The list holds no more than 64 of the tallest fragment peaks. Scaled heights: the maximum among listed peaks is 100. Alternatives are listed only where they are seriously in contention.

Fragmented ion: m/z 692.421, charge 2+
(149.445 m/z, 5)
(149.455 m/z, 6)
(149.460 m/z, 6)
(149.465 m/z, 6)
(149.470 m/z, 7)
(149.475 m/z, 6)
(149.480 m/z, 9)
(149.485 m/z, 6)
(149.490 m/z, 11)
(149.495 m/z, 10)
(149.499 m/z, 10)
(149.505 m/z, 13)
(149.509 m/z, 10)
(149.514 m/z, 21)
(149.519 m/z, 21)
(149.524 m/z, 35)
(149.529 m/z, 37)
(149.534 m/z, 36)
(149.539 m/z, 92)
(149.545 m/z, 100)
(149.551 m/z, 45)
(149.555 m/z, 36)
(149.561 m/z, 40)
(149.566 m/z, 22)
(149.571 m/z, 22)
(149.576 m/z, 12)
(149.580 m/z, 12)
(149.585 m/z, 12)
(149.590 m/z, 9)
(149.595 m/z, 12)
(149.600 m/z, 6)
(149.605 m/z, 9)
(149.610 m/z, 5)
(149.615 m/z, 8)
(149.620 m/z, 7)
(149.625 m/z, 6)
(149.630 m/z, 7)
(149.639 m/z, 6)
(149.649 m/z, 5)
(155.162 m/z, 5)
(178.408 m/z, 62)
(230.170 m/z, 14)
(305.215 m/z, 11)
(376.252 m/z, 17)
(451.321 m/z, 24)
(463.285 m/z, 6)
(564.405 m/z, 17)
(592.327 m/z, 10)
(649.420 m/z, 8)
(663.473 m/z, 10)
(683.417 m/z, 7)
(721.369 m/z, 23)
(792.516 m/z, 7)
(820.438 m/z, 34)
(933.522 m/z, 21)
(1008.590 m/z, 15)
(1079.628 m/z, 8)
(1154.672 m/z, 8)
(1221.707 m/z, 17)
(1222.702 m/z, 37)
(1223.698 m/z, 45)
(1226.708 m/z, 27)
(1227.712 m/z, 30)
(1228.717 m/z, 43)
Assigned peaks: 451.32 y1 | 564.41 y2 | 663.47 y3 | 792.52 y4 | 1008.59 y6 | 376.25 b1 | 463.29 b2 | 592.33 b3 | 721.37 b4 | 820.44 b5 | 933.52 b6 | 683.42 precursor-H2O++ | 305.22 cleaved tag
Proposed peptide: [TMTpro]-ASEEVLK[TMTpro] (99%)
PTMs: a TMTpro tag on the N-terminus and a TMTpro tag on K7 | Elemental formula: C49[13C]14H108N10[15N]4O19 | Theoretical neutral mass: 1382.8266 Da | Intensity explained: 16% | Precursor neutral mass: 1382.827 Da

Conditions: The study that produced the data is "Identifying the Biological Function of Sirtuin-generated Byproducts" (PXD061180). In terms of species, the sample is from Homo sapiens. Sample conditions: strain: HCT116; material: cell lysate; extract: soluble fraction after 48-58 °C heat gradient; multiplexed treatments: water control, O-acetyl-ADP-ribose, ADP-ribose, nicotinamide, NAD, AMP (1 mM each). Digestion enzyme: trypsin. These are HCD spectra acquired on Orbitrap Fusion Lumos.